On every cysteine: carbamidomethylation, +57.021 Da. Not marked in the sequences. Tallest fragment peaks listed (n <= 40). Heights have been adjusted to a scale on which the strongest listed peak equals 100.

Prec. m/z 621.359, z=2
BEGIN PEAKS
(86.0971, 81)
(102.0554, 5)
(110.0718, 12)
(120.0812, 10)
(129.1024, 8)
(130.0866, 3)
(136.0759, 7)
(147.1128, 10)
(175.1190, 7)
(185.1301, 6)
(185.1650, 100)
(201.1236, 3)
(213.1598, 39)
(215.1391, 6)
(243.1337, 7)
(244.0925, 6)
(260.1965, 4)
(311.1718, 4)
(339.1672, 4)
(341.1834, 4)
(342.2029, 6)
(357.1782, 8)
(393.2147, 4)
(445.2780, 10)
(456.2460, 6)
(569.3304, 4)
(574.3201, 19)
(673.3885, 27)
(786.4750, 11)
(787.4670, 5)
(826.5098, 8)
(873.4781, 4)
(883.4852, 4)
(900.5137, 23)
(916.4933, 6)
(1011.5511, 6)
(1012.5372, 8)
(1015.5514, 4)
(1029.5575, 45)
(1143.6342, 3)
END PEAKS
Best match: VIENLVENALK
Confidence in the match: 75%
Close rivals: VIENLVENAIK (20%)
These differ only by I and L, which have the same mass.
Neutral mass: 1240.703 Da
Fragment matches, taking the likeliest candidate:
imm(L/I) 86.0971
imm(E) 102.0554
y1-H2O 129.1024
y1-NH3 130.0866
y1 147.1128
internal-AL 185.1301
a2 185.1650
b2 213.1598
internal-IE-CO 215.1391
internal-IE 243.1337
internal-EN 244.0925
y2 260.1965
internal-IEN-H2O 339.1672
b3 342.2029
internal-IEN 357.1782
y4 445.2780
b4 456.2460
b5 569.3304
y5 574.3201
y6 673.3885
y7 786.4750
y8-NH3 883.4852
y8 900.5137
y9-H2O 1011.5511
y9-NH3 1012.5372
y9 1029.5575

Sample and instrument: Species of origin: Methylocystis hydrogenophila. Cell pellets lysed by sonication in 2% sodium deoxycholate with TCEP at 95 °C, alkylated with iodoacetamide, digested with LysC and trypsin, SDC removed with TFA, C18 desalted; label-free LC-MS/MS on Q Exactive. Sample details: strain: SC2; material: cells. Digestion enzyme: trypsin. Spectra from Q Exactive.